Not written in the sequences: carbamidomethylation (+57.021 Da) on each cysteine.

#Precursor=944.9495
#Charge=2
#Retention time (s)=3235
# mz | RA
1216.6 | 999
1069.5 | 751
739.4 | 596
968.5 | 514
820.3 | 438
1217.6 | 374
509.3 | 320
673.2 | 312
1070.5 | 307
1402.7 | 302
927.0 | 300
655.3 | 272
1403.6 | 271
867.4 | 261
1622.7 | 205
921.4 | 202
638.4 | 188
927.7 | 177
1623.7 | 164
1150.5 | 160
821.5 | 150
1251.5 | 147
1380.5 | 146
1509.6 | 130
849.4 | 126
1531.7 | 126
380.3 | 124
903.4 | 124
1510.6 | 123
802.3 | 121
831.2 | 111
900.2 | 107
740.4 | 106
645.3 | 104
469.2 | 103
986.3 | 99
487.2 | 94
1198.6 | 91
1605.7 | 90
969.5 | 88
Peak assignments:
* 380.3 = y3
* 509.3 = y4
* 638.4 = y5
* 739.4 = y6
* 867.4 = y7
* 968.5 = y8
* 1069.5 = y9
* 1216.6 = y10
* 1402.7 = y11
* 1531.7 = y12
* 831.2 = y13++
* 487.2 = b4
* 673.2 = b5
* 820.3 = b6
* 921.4 = b7
* 1150.5 = b9
* 1251.5 = b10
* 1380.5 = b11
* 1509.6 = b12
* 1622.7 = b13
* 849.4 = y7-H2O
* 1198.6 = y10-H2O
* 469.2 = b4-H2O
* 655.3 = b5-H2O
* 802.3 = b6-H2O
* 903.4 = b7-H2O
* 1605.7 = b13-NH3
* 645.3 = a5
* 740.4 = y6 iso1
* 821.5 = b6 iso1
* 969.5 = y8 iso1
* 1070.5 = y9 iso1
* 1217.6 = y10 iso1
* 1403.6 = y11 iso1
* 1510.6 = b12 iso1
* 1623.7 = b13 iso1
Assignment: EVEEWFTTQTEELNK(+6) - 0.99
Mods: a heavy SILAC label on K15
Formula: C77[13C]6H123N19O31
Calculated mass: 1887.8834 Da
Explained intensity: 93%
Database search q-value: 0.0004
Neutral mass: 1887.884 Da

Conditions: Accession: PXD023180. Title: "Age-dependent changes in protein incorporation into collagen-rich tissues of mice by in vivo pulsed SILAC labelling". Organism: Mus musculus. Recorded for this sample: treatment: pulsed SILAC heavy lysine diet. Digestion of the proteins employed trypsin. The peptide ions were fragmented by CID. Fragments were measured at unit resolution, so match them within 0.5 m/z.